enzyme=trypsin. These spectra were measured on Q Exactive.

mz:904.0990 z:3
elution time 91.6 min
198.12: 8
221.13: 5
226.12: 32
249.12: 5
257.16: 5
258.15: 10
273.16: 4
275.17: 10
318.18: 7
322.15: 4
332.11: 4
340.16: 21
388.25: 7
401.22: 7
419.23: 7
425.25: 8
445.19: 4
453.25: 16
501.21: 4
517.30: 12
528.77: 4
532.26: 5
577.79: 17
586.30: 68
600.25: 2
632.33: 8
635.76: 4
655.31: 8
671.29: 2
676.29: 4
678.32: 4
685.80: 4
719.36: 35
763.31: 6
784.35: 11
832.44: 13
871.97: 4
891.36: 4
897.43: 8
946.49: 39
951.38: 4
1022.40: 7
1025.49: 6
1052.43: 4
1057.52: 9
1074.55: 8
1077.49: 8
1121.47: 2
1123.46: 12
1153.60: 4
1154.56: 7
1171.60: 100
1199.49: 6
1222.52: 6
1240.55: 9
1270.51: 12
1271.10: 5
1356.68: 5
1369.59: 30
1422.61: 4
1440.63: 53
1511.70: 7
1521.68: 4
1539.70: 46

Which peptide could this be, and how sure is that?
AVFTMQFDHYEAVPQNISDEIQK, 99%

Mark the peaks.
y2 +QK = 275.17, y3 +I = 388.25, y4 +E = 517.30, y5 +D = 632.33, y6 +S = 719.36, y7 +I = 832.44, y8 +N = 946.49, y9 +Q = 1074.55, y10 +P = 1171.60, y10++ = 586.30, b3 +AVF = 318.18, b4 +T = 419.23, b6 +MQ = 678.32, b9 +FDH = 1077.49, b10 +Y = 1240.55, b11 +E = 1369.59, b12 +A = 1440.63, b13 +V = 1539.70, y2-H2O = 257.16, y2-NH3 = 258.15, y9-NH3 = 1057.52, y9-H2O++ = 528.77, y10-NH3 = 1154.56, y10-NH3++ = 577.79, b4-H2O = 401.22, b5-H2O = 532.26, b10-H2O = 1222.52, b11-H2O++ = 676.29, b12-H2O = 1422.61, b13-H2O = 1521.68, a13 = 1511.70, internal PQ-CO = 198.12, internal FT-CO = 221.13, internal PQ = 226.12, internal FT = 249.12, internal SDE = 332.11, internal PQN = 340.16, internal PQNI = 453.25, internal HYEA = 501.21, internal PQNISD = 655.31